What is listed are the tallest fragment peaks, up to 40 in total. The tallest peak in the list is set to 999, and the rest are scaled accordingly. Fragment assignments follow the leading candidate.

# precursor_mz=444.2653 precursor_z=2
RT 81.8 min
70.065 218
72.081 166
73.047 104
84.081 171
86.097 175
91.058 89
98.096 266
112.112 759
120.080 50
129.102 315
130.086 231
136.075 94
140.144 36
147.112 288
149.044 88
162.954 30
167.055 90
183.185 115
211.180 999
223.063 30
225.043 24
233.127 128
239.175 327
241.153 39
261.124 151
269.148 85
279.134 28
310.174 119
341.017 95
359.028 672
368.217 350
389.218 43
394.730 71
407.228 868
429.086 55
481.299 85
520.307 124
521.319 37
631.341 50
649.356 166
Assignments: 211.180: a(2)+ | 407.228: y(3)+ | 368.217: b(3)+ | 239.175: b(2)+ | 129.102: y(1)-H2O+ | 147.112: y(1)+ | 98.096: a(1)+ | 130.086: y(1)-NH3+ | 70.065: Imm-P | 86.097: Imm-L/I | 84.081: Imm-K-NH3 | 72.081: Imm-V | 649.356: y(5)+ | 261.124: internal PY | 233.127: internal PY-CO | 520.307: y(4)+ | 310.174: y(2)+ | 136.075: Imm-Y | 481.299: b(4)+ | 631.341: y(5)-H2O+ | 389.218: y(3)-H2O+
Ranking:
#1 (+26)-VLEIPYK (0.85)
Calculated monoisotopic mass: 886.5164 Da | Share of listed intensity explained: 68%

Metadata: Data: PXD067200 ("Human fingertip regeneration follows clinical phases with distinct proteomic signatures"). The biological source of the sample is Homo sapiens. Sample conditions: material: wound fluid; clinical group: fingertip amputation wound; treatment: silicone finger cap. Cleavage enzyme: trypsin. Spectra from Q Exactive HF.